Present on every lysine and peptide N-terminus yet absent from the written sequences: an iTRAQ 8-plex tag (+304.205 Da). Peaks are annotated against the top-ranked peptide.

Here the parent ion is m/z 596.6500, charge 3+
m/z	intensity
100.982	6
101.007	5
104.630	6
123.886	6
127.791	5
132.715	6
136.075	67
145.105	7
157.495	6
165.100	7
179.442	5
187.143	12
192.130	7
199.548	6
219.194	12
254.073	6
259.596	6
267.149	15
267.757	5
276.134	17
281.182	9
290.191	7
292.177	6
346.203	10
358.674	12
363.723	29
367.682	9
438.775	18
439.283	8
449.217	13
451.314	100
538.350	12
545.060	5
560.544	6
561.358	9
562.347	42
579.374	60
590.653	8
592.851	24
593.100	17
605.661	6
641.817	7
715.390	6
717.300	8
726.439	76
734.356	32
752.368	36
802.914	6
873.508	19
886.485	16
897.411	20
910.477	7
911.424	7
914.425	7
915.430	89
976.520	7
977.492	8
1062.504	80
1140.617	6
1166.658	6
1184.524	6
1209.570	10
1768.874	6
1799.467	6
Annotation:
- y1, 451.314
- y2, 579.374
- y2^2, 290.191
- y3, 726.439
- y3^2, 363.723
- y4, 873.508
- b5, 752.368
- b6, 915.430
- b7, 1062.504
- b8, 1209.570
- y2-NH3, 562.347
- b5-H2O, 734.356
- b6-H2O, 897.411
- parent-H2O^3, 590.653
- internal FQ, 276.134
- imm. Y, 136.075
Sequence: SQ(deam)GSSYFFQK (0.95)
Modifications: deamidation on Q2; Formula: C68[13C]14H122N18[15N]2O24; Theoretical neutral mass: 1786.9351 Da; Intensity explained: 63%; Cleavages seen: 5 of 9; Protein: KOW domain-containing protein (PHATRDRAFT_17846, B7FQQ4); Protein positions: 133-142; Species: Phaeodactylum tricornutum; Order not shown by the fragments: S1-S5

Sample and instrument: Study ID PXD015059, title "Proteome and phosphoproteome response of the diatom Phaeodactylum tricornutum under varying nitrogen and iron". Sample species: Phaeodactylum tricornutum. Sample details: material: cells. The protease used was trypsin. Instrument = LTQ Orbitrap Velos.